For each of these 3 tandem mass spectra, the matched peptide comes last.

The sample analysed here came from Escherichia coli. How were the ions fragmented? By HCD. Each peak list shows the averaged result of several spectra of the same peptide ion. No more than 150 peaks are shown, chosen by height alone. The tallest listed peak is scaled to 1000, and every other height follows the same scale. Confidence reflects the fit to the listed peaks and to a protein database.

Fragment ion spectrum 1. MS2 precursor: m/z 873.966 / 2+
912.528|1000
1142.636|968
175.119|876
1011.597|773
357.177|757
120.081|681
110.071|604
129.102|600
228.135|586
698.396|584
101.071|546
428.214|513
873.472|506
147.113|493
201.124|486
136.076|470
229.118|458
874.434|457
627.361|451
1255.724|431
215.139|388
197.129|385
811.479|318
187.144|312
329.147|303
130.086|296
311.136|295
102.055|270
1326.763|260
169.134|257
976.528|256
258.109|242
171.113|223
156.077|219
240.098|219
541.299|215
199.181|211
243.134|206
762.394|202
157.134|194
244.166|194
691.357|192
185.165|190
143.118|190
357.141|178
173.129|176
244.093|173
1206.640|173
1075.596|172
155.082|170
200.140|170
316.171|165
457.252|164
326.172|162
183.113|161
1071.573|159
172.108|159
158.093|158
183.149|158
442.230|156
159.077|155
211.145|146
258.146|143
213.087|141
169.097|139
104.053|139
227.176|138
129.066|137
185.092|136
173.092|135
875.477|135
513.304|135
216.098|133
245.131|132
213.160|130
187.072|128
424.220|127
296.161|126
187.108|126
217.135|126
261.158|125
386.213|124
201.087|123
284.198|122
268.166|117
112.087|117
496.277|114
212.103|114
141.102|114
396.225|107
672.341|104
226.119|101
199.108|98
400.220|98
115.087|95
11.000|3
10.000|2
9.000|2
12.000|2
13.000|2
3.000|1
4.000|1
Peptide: VEQALMVTIAGIAAGM[+15.9949]R
Match probability: 99%
Modifications: oxidation on M16; Elemental formula: C74H131N21O23S2; Bonds covered: 9 of 16; Source protein: Phosphoenolpyruvate carboxylase (ppc, P00864)
Fragment ions:
  912.528 y10-CH4SO
  1142.636 y12-CH4SO
  175.119 y1
  1011.597 y11-CH4SO
  357.177 b3
  698.396 y8-CH4SO
  101.071 Q immonium
  428.214 b4
  201.124 a2
  229.118 b2
  627.361 y7-CH4SO
  1255.724 y13-CH4SO
  811.479 y9-CH4SO
  102.055 E immonium
  1326.763 y14-CH4SO
  976.528 y10
  541.299 b5
  762.394 y8
  691.357 y7
  1206.640 y12
  1075.596 y11
  457.252 y5-CH4SO
  158.093 y1-NH3
  104.053 M immonium
  513.304 a5
  386.213 y4-CH4SO
  112.087 R-NH3 immonium
  672.341 b6
  400.220 a4

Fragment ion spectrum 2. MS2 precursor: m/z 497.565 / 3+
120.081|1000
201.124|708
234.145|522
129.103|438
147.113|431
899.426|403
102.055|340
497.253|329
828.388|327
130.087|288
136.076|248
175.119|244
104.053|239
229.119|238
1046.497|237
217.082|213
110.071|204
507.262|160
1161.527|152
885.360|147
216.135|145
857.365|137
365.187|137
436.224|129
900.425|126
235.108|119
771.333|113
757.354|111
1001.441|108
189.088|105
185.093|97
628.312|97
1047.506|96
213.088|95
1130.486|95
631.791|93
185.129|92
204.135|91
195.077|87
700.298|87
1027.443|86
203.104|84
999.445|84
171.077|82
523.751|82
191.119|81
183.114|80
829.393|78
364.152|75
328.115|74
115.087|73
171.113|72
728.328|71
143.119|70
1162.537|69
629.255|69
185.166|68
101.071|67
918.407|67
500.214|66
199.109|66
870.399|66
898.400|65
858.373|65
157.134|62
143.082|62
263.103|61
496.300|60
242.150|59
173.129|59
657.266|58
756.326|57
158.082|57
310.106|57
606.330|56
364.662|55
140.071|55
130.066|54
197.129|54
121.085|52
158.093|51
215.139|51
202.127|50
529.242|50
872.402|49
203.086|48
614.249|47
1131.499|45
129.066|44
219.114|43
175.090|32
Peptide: VETDFAAEVAAMSK, carrying a sodium ion in place of a proton (+21.982 Da) at an undetermined site
Match probability: 99%
Source protein: Elongation factor Ts (tsf, P0A6P1)
Fragment ions:
  120.081 F immonium
  201.124 a2
  234.145 y2
  129.103 y1-H2O
  147.113 y1
  899.426 y9
  102.055 E immonium
  828.388 y8
  130.087 y1-NH3
  104.053 M immonium
  229.119 b2
  1046.497 y10
  217.082 internal-TD
  507.262 y5
  1161.527 y11
  885.360 b8
  216.135 y2-H2O
  857.365 a8
  365.187 y3
  436.224 y4
  900.425 y9 iso1
  235.108 internal-DF-CO
  757.354 y7
  189.088 internal-TD-CO
  1047.506 y10 iso1
  631.791 y12 2+
  523.751 y10 2+
  191.119 internal-FA-CO
  829.393 y8 iso1
  364.152 internal-TDF
  115.087 internal-AA-CO
  171.113 internal-VA
  143.119 internal-VA-CO
  1162.537 y11 iso1
  858.373 a8 iso1
  143.082 internal-AA
  263.103 internal-DF
  242.150 internal-VAA
  606.330 y6
  121.085 F immonium iso1
  202.127 a2 iso1
  203.086 internal-AM
  219.114 internal-FA
  175.090 internal-AM-CO

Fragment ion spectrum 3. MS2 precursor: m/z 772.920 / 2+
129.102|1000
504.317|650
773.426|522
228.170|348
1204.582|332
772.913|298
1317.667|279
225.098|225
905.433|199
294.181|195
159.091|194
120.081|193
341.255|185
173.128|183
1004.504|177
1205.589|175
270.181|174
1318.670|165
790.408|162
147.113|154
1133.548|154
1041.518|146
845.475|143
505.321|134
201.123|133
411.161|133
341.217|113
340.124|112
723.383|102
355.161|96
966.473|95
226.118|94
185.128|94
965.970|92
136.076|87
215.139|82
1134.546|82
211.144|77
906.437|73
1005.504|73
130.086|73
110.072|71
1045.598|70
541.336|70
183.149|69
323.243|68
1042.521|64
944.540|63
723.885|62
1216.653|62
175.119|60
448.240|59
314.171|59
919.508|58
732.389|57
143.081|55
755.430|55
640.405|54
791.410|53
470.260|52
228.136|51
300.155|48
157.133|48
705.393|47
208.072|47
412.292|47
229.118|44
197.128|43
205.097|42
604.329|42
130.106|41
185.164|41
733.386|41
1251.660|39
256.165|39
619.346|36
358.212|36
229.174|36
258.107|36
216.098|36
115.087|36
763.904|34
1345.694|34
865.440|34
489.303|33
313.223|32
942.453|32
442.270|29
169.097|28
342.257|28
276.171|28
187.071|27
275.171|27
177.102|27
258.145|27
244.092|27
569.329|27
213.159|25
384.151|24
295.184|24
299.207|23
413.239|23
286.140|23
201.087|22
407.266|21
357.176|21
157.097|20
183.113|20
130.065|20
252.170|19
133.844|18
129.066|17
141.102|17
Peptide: VKIAEVDGNDPLFK
Match probability: 99%
Modifications: none; Elemental formula: C70H113N17O22; Bonds covered: 12 of 13; Source protein: Bifunctional aspartokinase/homoserine dehydrogenase 1 (thrA, P00561)
Fragment ions:
  129.102 y1-H2O
  504.317 y4
  773.426 p 2+ iso1
  228.170 b2
  1204.582 y11
  772.913 p 2+
  1317.667 y12
  905.433 y8
  294.181 y2
  120.081 F immonium
  341.255 b3
  1004.504 y9
  1205.589 y11 iso1
  1318.670 y12 iso1
  790.408 y7
  147.113 y1
  1133.548 y10
  1041.518 b10
  505.321 y4 iso1
  201.123 internal-EV-CO
  723.383 y13 2+
  185.128 internal-IA
  1134.546 y10 iso1
  211.144 b2-NH3
  906.437 y8 iso1
  1005.504 y9 iso1
  130.086 y1-NH3
  541.336 b5
  323.243 b3-H2O
  1042.521 b10 iso1
  723.885 y13 2+ iso1
  314.171 internal-IAE
  755.430 b7
  640.405 b6
  791.410 y7 iso1
  300.155 internal-AEV
  157.133 internal-IA-CO
  412.292 b4
  229.118 internal-EV
  130.106 y1-H2O iso1
  1251.660 b12
  619.346 y5
  358.212 internal-PLF
  229.174 b2 iso1
  313.223 internal-KIA
  442.270 internal-KIAE
  342.257 b3 iso1
  276.171 y2-H2O
  384.151 internal-GNDP
  295.184 y2 iso1
  413.239 internal-IAEV
  201.087 internal-AE
  407.266 y3